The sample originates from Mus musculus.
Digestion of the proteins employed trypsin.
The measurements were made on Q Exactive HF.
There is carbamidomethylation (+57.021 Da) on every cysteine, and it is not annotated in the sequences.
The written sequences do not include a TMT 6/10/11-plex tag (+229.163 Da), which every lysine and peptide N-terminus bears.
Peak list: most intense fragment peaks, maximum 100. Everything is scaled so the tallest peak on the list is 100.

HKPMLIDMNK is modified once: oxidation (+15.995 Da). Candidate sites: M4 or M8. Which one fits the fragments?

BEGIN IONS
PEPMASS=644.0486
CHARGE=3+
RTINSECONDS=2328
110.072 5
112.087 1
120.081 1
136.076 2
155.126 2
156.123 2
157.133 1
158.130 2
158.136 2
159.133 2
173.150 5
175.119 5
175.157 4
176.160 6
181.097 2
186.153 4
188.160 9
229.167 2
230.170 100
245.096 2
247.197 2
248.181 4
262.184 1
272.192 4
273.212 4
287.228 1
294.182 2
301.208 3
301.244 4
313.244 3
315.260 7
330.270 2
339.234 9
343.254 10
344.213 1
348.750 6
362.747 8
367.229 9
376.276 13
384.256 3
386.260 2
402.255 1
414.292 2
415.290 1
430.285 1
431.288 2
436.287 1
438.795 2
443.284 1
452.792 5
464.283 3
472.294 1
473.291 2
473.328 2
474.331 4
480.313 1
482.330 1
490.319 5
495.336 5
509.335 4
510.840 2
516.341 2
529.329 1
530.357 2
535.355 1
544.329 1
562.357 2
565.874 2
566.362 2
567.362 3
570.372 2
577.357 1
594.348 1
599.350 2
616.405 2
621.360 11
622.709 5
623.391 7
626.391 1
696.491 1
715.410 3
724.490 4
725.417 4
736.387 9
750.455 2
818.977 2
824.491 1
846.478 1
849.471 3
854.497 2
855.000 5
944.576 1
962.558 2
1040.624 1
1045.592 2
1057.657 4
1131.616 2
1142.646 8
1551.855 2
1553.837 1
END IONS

Compatible with y3 at 621.360, y4 at 736.387 and y5 at 849.471: M4. Not compatible: M8. HKPM(+15.99)LIDMNK, with M4 as the site.

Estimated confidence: confident, 99%
Peak identities:
- 376.28: y1
- 490.32: y2
- 621.36: y3
- 736.39: y4
- 849.47: y5
- 962.56: y6
- 367.23: b1
- 724.49: b2
- 362.75: b2 2+
- 473.29: y2-NH3
- 1045.59: y7-CH4SO
- 1142.65: y8-CH4SO
- 339.23: a1
- 696.49: a2
- 622.71: precursor-CH4SO 3+
- 110.07: Imm-H
- 230.17: intact tag